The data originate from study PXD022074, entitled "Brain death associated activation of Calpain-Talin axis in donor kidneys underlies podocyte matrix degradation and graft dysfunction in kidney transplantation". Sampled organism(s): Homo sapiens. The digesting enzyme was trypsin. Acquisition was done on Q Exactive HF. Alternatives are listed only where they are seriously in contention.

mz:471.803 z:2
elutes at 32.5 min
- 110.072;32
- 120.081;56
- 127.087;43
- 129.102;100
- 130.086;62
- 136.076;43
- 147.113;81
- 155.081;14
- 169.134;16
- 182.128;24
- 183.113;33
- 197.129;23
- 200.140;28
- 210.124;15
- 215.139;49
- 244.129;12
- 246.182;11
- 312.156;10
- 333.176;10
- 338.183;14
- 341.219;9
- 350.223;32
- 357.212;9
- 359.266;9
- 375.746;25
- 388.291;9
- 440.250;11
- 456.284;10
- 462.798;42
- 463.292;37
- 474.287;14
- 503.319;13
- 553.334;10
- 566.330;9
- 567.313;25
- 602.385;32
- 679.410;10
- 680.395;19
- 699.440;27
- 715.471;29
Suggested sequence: QVLKDLVK
Reliability: confident
Modified residues: none
Chemical formula: C43H79N11O12
Cleavages seen: 6 of 7
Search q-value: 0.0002
From protein: Eukaryotic translation initiation factor 3 subunit E (EIF3E, P60228)
Organism: Homo sapiens
Precursor neutral mass: 941.591 Da
Residues the ladder does not order: Q1-V2
Peak labels:
y1-H2O 129.102
y1-NH3 130.086
y1 147.113
a2 200.140
b2-H2O 210.124
int KD 244.129
y2 246.182
b3 341.219
int LKD 357.212
y3 359.266
y4-H2O 456.284
parent-H2O^2+ 462.798
parent-NH3^2+ 463.292
y4 474.287
b5-H2O 566.330
b5-NH3 567.313
y5 602.385
b6-H2O 679.410
b6-NH3 680.395
y6 715.471